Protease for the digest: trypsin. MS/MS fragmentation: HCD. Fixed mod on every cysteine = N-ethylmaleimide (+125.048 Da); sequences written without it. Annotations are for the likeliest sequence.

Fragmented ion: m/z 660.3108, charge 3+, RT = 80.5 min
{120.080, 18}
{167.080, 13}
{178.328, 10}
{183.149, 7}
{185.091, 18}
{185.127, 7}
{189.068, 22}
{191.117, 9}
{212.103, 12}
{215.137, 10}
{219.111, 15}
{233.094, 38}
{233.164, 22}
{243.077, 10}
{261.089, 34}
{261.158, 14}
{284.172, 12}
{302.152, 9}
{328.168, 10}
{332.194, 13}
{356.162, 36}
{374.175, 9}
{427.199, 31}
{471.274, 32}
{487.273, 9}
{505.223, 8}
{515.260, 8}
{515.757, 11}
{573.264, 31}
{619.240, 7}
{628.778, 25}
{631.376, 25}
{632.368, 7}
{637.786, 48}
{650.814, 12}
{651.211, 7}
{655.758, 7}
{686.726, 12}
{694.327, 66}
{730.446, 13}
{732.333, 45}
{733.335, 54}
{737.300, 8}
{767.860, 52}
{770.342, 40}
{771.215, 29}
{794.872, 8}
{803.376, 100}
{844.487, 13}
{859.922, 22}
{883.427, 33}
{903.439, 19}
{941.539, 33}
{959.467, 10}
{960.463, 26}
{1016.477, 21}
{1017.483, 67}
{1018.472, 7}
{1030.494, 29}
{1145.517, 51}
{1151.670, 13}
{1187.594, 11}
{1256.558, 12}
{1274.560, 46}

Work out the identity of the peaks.
284.172: y_2; 770.342: y_6; 883.427: y_7; 1030.494: y_8; 1145.517: y_9; 573.264: y_9 2+; 1274.560: y_10; 637.786: y_10 2+; 694.327: y_11 2+; 767.860: y_12 2+; 803.376: y_13 2+; 859.922: y_14 2+; 261.089: b_2; 374.175: b_3; 1256.558: y_10-H2O; 628.778: y_10-H2O 2+; 794.872: y_13-NH3 2+; 243.077: b_2-H2O; 356.162: b_3-H2O; 427.199: b_4-H2O; 233.094: a_2; 185.127: internal-IA; 191.117: internal-AF-CO; 219.111: internal-AF; 233.164: internal-FI-CO; 261.158: internal-FI; 332.194: internal-IAF; 120.080: imm(F)

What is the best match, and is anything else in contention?
  EMIAFIEN[Deamidated]FINNEEHK (99%)